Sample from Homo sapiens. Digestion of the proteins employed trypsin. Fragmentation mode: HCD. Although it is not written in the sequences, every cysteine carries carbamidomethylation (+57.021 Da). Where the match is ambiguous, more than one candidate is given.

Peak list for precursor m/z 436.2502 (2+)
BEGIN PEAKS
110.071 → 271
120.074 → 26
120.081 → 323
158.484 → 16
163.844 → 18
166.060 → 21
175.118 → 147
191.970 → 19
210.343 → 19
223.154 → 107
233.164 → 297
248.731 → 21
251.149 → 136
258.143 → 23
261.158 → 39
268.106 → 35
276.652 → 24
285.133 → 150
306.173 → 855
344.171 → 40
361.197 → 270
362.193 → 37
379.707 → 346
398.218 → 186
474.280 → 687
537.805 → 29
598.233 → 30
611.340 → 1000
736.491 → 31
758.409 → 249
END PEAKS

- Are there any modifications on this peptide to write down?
  None.

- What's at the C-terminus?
  Arginine (R)

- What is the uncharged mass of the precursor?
  870.486 Da, from (m/z − 1.00728) × 2.

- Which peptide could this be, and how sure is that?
  IFHLWR
ID confidence: almost certain, 98%

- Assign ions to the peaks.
  611.340 (y4), 306.173 (y4 2+), 474.280 (y3), 379.707 (y5 2+), 120.081 (imm(F)), 233.164 (a2), 110.071 (imm(H)), 361.197 (y2), 758.409 (y5), 398.218 (b3), 285.133 (internal FH), 175.118 (y1), 251.149 (internal HL), 223.154 (internal HL-CO), 344.171 (y2-NH3), 261.158 (b2)

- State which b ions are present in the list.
  b2 and b3.

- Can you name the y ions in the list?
  y1, y2, y3, y4 and y5.

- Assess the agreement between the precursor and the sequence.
  m/z (calc) = 436.2505; error = -0.7 ppm.

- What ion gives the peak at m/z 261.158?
  The signal at m/z 261.158 corresponds to b2, namely the first 2 residues (IF), charge 1+.